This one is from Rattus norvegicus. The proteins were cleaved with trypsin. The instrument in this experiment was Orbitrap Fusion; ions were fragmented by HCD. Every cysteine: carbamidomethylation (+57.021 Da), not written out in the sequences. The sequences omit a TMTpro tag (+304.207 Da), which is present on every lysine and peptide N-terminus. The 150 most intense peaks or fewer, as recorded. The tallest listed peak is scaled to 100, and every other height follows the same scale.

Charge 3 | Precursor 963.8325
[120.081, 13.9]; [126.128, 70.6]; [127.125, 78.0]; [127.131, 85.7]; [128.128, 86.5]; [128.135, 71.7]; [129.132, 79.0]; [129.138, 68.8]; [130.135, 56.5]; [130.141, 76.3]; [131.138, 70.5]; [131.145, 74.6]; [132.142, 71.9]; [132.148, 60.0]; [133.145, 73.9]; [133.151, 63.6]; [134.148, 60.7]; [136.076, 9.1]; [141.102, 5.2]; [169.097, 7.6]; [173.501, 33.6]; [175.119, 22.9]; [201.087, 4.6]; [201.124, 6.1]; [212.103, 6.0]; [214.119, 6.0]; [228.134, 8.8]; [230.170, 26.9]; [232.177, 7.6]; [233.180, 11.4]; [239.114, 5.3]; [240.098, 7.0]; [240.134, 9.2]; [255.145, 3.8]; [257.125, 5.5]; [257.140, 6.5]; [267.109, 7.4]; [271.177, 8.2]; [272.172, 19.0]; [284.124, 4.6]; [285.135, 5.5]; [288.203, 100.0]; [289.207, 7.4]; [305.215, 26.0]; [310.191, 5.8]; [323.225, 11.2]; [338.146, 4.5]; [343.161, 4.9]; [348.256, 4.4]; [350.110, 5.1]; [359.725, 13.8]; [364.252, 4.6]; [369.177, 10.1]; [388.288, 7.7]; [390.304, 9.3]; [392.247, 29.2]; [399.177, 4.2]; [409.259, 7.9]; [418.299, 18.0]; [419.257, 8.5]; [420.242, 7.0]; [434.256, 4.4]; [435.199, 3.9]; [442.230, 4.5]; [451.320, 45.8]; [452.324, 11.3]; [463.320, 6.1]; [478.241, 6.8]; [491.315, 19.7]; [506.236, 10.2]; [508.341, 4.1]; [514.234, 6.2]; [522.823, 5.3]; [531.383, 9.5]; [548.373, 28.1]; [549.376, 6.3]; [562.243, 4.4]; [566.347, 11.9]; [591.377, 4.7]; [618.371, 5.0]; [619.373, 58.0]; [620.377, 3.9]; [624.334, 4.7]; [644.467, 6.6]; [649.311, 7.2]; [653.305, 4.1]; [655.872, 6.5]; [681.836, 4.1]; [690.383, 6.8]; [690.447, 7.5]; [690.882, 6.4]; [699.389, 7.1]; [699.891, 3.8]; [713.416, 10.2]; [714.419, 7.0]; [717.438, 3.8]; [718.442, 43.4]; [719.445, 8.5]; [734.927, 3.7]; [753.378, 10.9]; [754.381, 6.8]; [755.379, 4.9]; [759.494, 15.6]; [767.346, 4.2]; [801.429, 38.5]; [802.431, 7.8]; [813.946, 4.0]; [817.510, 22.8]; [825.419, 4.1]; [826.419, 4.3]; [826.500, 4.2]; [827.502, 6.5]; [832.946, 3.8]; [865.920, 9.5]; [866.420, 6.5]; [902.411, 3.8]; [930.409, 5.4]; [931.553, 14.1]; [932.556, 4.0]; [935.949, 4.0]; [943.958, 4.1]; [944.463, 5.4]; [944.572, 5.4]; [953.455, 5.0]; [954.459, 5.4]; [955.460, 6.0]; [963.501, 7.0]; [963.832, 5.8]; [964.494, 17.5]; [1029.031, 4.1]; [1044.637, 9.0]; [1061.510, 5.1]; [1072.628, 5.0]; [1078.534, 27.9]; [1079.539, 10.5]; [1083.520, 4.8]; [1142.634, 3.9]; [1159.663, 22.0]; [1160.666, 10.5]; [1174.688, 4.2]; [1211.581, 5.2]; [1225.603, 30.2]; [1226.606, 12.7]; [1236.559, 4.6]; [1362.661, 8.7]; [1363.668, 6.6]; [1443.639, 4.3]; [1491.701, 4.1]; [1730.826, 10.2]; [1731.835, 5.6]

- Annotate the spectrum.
  175.119 -> y1 +R; 288.203 -> y2 +I; 801.429 -> y7; 1078.534 -> y9 +NY; 1225.603 -> y10 +F; 1362.661 -> y11 +H; 681.836 -> y11^2; 1491.701 -> y12 +E; 1730.826 -> y15 +PAA; 865.920 -> y15^2; 392.247 -> b1 +S; 491.315 -> b2 +V; 619.373 -> b3 +Q; 718.442 -> b4 +V; 817.510 -> b5 +V; 931.553 -> b6 +N; 1044.637 -> b7 +L; 1159.663 -> b8 +D; 832.946 -> b13^2; 271.177 -> y2-NH3; 1061.510 -> y9-NH3; 1142.634 -> b8-NH3; 364.252 -> a1; 463.320 -> a2; 591.377 -> a3; 690.447 -> a4; 963.832 -> prec^3; 141.102 -> internal-PA-CO; 169.097 -> internal-PA; 201.087 -> internal-AE; 214.119 -> internal-VN; 228.134 -> internal-VQ; 239.114 -> internal-EH-CO; 240.134 -> internal-PAA; 257.140 -> internal-HF-CO; 267.109 -> internal-EH; 284.124 -> internal-DPA; 285.135 -> internal-HF; 338.146 -> internal-AEH; 343.161 -> internal-NLD; 369.177 -> internal-PAAE; 399.177 -> internal-HFN; 442.230 -> internal-VNLD; 506.236 -> internal-PAAEH; 514.234 -> internal-PVMAD; 562.243 -> internal-HFNY; 653.305 -> internal-PAAEHF; 120.081 -> F immonium; 136.076 -> Y immonium; 305.215 -> tag ion; 126.128 -> reporter; 127.125 -> reporter; 127.131 -> reporter; 128.128 -> reporter; 128.135 -> reporter; 129.132 -> reporter; 129.138 -> reporter; 130.135 -> reporter; 130.141 -> reporter; 131.138 -> reporter; 131.145 -> reporter; 132.142 -> reporter; 132.148 -> reporter; 133.145 -> reporter; 133.151 -> reporter; 134.148 -> reporter; 289.207 -> y2+i; 620.377 -> b3+i; 719.445 -> b4+i; 802.431 -> y7+i; 866.420 -> y15^2+i; 932.556 -> b6+i; 1079.539 -> y9+i; 1160.666 -> b8+i; 1226.606 -> y10+i; 1363.668 -> y11+i; 1731.835 -> y15+i

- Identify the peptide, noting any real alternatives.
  {"SVQVVNLDPAAEHFNYPVMADIR": "near certain"}